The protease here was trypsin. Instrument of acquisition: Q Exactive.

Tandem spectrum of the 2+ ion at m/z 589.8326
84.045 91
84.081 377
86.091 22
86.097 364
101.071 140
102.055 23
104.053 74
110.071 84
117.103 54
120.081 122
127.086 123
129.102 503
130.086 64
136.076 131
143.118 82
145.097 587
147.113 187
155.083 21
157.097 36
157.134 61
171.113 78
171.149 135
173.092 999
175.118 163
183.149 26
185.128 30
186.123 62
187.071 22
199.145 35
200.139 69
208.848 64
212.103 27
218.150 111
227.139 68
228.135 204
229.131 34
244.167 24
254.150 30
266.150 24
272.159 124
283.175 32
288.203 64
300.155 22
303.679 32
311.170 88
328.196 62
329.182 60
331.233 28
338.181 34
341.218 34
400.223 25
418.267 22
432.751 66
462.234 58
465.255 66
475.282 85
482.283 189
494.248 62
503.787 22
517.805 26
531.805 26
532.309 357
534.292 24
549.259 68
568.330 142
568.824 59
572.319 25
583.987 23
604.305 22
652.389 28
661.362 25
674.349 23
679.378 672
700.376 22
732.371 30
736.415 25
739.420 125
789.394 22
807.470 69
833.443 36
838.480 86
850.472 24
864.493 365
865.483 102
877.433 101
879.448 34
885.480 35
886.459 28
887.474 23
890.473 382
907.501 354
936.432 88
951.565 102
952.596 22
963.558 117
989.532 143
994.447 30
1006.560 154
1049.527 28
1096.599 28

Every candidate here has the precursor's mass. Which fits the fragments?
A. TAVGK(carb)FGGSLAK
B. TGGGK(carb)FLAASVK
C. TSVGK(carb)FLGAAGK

Answer: A (TAVGK(carb)FGGSLAK). Ion types: b and y; matched: 14 for A, 4 for B and 2 for C.

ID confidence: 90%
Labelled peaks: 84.081: immonium K-NH3, 86.097: immonium L/I, 120.081: immonium F, 129.102: y1-H2O, 130.086: y1-NH3, 143.118: internal-AV-CO, 145.097: a2, 147.113: y1, 155.083: b2-H2O, 157.097: internal-VG, 157.134: internal-LA-CO, 171.113: internal-AV, 173.092: b2, 185.128: internal-LA, 200.139: y2-H2O, 218.150: y2, 228.135: internal-AVG, 229.131: internal-GK(carb), 244.167: a3, 254.150: b3-H2O, 272.159: b3, 311.170: b4-H2O, 328.196: internal-VGK(carb), 329.182: b4, 331.233: y3, 418.267: y4, 475.282: y5, 503.787: y10^2, 532.309: y6, 661.362: y7-H2O, 679.378: y7, 833.443: y8-NH3, 850.472: y8, 890.473: y9-NH3, 907.501: y9, 989.532: y10-NH3, 1006.560: y10